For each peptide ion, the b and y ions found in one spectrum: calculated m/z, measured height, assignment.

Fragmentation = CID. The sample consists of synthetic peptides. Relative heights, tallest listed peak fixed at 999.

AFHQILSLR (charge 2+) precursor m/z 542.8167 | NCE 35
175.119 : 20 (y1)
219.113 : 15 (b2)
288.203 : 44 (y2)
299.161 : 4 (b5++)
301.205 : 34 (y5++)
356.172 : 142 (b3)
365.235 : 6 (y6++)
375.235 : 107 (y3)
399.219 : 3 (b7++)
433.764 : 999 (y7++)
484.230 : 98 (b4)
488.319 : 138 (y4)
507.298 : 111 (y8++)
597.314 : 91 (b5)
601.403 : 193 (y5)
710.398 : 101 (b6)
729.462 : 287 (y6)
797.430 : 28 (b7)
866.521 : 80 (y7)
910.515 : 28 (b8)
1013.589 : 3 (y8)

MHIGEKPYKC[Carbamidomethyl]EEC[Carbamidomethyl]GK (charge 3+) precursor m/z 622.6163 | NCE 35
204.134 : 13 (y2)
220.110 : 1 (b4++)
247.107 : 2 (y4++)
269.107 : 249 (b2)
284.631 : 6 (b5++)
348.679 : 5 (b6++)
364.165 : 78 (y3)
382.191 : 136 (b3)
391.644 : 15 (y6++)
397.205 : 5 (b7++)
439.212 : 6 (b4)
455.691 : 13 (y7++)
478.737 : 15 (b8++)
493.208 : 40 (y4)
537.223 : 38 (y8++)
542.784 : 31 (b9++)
568.255 : 116 (b5)
585.750 : 48 (y9++)
622.250 : 1 (y5)
649.797 : 111 (y10++)
687.321 : 13 (b11++)
696.350 : 22 (b6)
714.318 : 19 (y11++)
742.829 : 542 (y12++)
751.842 : 31 (b12++)
782.281 : 70 (y6)
799.371 : 999 (y13++)
831.857 : 19 (b13++)
860.368 : 20 (b14++)
867.901 : 104 (y14++)
910.376 : 14 (y7)
956.466 : 19 (b8)
1073.439 : 4 (y8)
1084.561 : 2 (b9)
1170.492 : 41 (y9)
1298.587 : 3 (y10)
1427.629 : 1 (y11)
1484.651 : 1 (y12)

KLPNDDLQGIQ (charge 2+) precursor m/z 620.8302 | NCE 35
242.186 : 76 (b2)
260.160 : 33 (y2)
317.182 : 62 (y3)
339.239 : 4 (b3)
342.172 : 1 (b6++)
398.714 : 3 (b7++)
445.241 : 73 (y4)
453.282 : 18 (b4)
491.254 : 35 (b9++)
547.796 : 345 (b10++)
558.325 : 27 (y5)
568.309 : 64 (b5)
673.352 : 30 (y6)
683.336 : 36 (b6)
788.378 : 14 (y7)
796.420 : 110 (b7)
902.421 : 11 (y8)
924.479 : 309 (b8)
981.500 : 150 (b9)
999.474 : 375 (y9)
1094.584 : 999 (b10)
1112.558 : 13 (y10)

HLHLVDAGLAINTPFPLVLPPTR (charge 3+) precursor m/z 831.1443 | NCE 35
251.150 : 18 (b2)
276.167 : 9 (y2)
373.219 : 8 (y3)
388.209 : 7 (b3)
398.258 : 4 (y7++)
422.227 : 27 (b8++)
446.784 : 80 (y8++)
470.272 : 576 (y4)
478.769 : 78 (b9++)
501.293 : 24 (b4)
514.288 : 241 (b10++)
520.319 : 5 (y9++)
568.845 : 165 (y10++)
570.830 : 164 (b11++)
583.356 : 215 (y5)
600.362 : 34 (b5)
619.369 : 100 (y11++)
627.851 : 139 (b12++)
676.390 : 43 (y12++)
678.375 : 808 (b13++)
682.425 : 50 (y6)
715.389 : 50 (b6)
726.902 : 29 (b14++)
768.451 : 44 (y14++)
786.426 : 112 (b7)
795.509 : 47 (y7)
800.436 : 227 (b15++)
824.993 : 5 (y15++)
843.447 : 26 (b8)
848.962 : 18 (b16++)
892.561 : 175 (y8)
905.504 : 69 (b17++)
946.536 : 67 (y18++)
956.531 : 118 (b9)
1011.580 : 999 (b19++)
1027.568 : 112 (b10)
1039.630 : 72 (y9)
1052.612 : 12 (y20++)
1108.633 : 13 (b21++)
1136.683 : 587 (y10)
1140.652 : 112 (b11)
1177.683 : 11 (y22++)
1237.730 : 57 (y11)
1254.695 : 39 (b12)
1351.773 : 54 (y12)
1355.743 : 51 (b13)
1452.796 : 10 (b14)
1464.857 : 16 (y13)
1535.894 : 3 (y14)
1599.864 : 13 (b15)

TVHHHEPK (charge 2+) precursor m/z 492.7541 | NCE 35
147.113 : 12 (y1)
201.123 : 25 (b2)
238.124 : 4 (b4++)
244.166 : 74 (y2)
306.654 : 7 (b5++)
324.167 : 20 (y5++)
338.182 : 19 (b3)
371.175 : 68 (b6++)
373.208 : 7 (y3)
392.696 : 74 (y6++)
442.230 : 12 (y7++)
475.241 : 999 (b4)
612.300 : 21 (b5)
647.326 : 13 (y5)
741.343 : 86 (b6)
784.385 : 6 (y6)
838.395 : 12 (b7)

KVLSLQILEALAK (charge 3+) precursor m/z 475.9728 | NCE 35
147.113 : 20 (y1)
171.131 : 3 (b3++)
214.647 : 13 (b4++)
218.150 : 150 (y2)
228.171 : 21 (b2)
266.160 : 19 (y5++)
271.189 : 30 (b5++)
322.703 : 468 (y6++)
331.234 : 73 (y3)
335.218 : 719 (b6++)
341.255 : 123 (b3)
379.245 : 511 (y7++)
391.760 : 604 (b7++)
402.271 : 157 (y4)
428.287 : 87 (b4)
443.274 : 263 (y8++)
448.302 : 442 (b8++)
499.816 : 9 (y9++)
512.824 : 169 (b9++)
531.314 : 826 (y5)
541.371 : 364 (b5)
543.332 : 86 (y10++)
548.342 : 148 (b10++)
599.874 : 48 (y11++)
604.884 : 312 (b11++)
640.403 : 160 (b12++)
644.398 : 999 (y6)
649.408 : 11 (y12++)
669.429 : 695 (b6)
757.482 : 693 (y7)
782.513 : 311 (b7)
885.540 : 18 (y8)
895.598 : 12 (b8)
1024.640 : 3 (b9)
1095.677 : 18 (b10)